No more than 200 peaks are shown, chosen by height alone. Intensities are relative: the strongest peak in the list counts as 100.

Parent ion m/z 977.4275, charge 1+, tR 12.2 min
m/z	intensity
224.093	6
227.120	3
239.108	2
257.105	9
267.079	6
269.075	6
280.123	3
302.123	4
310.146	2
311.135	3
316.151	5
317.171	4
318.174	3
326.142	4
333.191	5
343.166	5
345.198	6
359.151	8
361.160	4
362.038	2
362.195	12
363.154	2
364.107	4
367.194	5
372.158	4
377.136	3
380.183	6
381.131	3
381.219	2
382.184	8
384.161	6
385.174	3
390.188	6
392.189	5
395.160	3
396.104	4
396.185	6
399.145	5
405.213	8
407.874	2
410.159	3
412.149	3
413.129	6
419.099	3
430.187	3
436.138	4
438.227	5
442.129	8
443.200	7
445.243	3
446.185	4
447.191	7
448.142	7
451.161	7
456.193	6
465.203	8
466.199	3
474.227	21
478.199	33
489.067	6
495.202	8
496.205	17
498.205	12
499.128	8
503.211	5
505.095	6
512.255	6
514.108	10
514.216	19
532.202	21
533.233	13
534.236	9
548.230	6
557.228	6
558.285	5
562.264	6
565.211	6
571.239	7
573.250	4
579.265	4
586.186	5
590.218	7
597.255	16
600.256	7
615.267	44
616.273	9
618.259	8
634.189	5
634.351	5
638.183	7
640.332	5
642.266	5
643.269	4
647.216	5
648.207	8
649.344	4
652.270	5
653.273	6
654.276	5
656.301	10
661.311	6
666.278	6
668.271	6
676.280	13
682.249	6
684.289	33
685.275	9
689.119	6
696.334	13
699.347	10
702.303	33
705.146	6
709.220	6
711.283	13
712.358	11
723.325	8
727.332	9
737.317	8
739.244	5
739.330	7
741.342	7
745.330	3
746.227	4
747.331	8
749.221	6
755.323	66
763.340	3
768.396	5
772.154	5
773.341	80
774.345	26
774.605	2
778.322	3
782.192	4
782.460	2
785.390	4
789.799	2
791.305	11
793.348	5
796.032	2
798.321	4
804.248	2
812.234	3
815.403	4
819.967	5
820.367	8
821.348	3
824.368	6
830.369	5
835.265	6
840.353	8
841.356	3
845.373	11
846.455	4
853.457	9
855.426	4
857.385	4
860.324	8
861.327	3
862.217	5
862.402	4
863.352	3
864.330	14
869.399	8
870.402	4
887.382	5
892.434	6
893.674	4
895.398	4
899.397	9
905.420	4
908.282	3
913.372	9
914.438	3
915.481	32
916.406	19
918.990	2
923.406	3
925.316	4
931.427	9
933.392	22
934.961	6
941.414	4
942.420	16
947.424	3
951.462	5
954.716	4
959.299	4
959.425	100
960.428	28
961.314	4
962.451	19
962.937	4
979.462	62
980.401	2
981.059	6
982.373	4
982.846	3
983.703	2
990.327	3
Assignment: HTSSTTSAW (very strong, 99%)
Error: -4.9 ppm
Bond coverage: 7 of 8
From protein: Lanosterol 14-alpha demethylase (CYP51A1, Q16850)
Position in protein: 320-328
Taxon: Homo sapiens
Precursor neutral mass: 976.420 Da
Order not shown by the fragments: S4-T5
Assigned peaks: 239.108 b2 | 326.142 b3 | 363.154 y3 | 395.160 b4-H2O | 446.185 y4-H2O | 496.205 b5-H2O | 514.216 b5 | 597.255 b6-H2O | 615.267 b6 | 616.273 b6 M+1 | 652.270 y6 | 684.289 b7-H2O | 702.303 b7 | 739.330 y7 | 755.323 b8-H2O | 773.341 b8 | 774.345 b8 M+1 | 840.353 y8 | 841.356 y8 M+1 | 959.425 parent-H2O | 960.428 parent-H2O M+1

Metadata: Taxonomy: Homo sapiens. The sample: material: pleural effusion cells; clinical group: epithelioid malignant pleural mesothelioma; extract: HLA class I peptides (W6/32 immunoprecipitation). No protease step here; the peptides were measured undigested. Acquisition instrument: Bruker Daltonics timsTOF series.